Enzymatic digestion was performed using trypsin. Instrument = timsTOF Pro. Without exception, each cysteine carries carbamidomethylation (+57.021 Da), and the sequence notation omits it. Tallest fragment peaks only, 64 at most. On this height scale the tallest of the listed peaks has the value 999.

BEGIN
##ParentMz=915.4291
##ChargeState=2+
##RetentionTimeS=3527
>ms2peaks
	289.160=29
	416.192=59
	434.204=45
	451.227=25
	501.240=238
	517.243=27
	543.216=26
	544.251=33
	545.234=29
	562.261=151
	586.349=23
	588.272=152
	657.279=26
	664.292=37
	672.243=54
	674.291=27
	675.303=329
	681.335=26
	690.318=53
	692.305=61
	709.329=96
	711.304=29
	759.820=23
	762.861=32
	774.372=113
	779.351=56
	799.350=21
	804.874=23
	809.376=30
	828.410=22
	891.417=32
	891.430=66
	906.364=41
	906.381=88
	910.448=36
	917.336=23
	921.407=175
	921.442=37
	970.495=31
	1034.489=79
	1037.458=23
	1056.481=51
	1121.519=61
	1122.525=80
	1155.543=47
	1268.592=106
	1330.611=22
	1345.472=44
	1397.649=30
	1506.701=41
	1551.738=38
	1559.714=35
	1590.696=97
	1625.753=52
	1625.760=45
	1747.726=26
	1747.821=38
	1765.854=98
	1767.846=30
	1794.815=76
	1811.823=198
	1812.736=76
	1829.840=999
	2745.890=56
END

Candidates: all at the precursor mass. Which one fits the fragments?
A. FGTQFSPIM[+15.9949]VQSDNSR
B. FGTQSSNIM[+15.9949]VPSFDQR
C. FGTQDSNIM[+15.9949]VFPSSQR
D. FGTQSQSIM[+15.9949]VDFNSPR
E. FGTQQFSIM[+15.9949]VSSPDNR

The peptide is FGTQQFSIM[+15.9949]VSSPDNR (E). The b and y ion matches total 3 for A, 3 for B, 3 for C, 3 for D and 16 for E.

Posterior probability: 99%
Matched peaks: [(289.160, "y2"), (501.240, "y4"), (588.272, "y5"), (675.303, "y6"), (774.372, "y7"), (921.407, "y8"), (1034.489, "y9"), (1121.519, "y10"), (1268.592, "y11"), (762.861, "y13²⁺"), (1625.760, "y14"), (434.204, "b4"), (562.261, "b5"), (709.329, "b6"), (1056.481, "b9"), (1155.543, "b10"), (970.495, "y9-CH4SO"), (690.318, "y12-NH3²⁺"), (1506.701, "y13-H2O"), (804.874, "y14-NH3²⁺"), (416.192, "b4-H2O"), (544.251, "b5-H2O"), (545.234, "b5-NH3"), (692.305, "b6-NH3"), (891.430, "b8-H2O"), (681.335, "a6"), (1829.840, "precursor"), (1122.525, "y10 iso1")]